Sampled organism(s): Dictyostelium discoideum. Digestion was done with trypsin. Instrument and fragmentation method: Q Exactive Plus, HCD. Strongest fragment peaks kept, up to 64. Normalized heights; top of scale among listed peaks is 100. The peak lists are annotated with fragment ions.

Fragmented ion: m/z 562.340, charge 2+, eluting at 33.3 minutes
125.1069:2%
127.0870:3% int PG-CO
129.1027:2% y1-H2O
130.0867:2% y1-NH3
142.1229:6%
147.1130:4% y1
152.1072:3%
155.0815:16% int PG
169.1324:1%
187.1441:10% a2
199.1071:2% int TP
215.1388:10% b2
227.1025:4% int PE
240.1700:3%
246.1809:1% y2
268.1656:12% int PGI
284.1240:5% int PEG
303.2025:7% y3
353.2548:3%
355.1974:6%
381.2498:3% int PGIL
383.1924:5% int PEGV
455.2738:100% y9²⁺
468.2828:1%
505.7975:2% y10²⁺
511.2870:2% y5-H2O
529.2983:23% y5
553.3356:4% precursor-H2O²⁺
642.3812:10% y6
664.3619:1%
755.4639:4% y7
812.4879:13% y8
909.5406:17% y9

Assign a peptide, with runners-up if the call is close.
LTPGILPEGVK
How sure: high, 99%
Other possibilities: -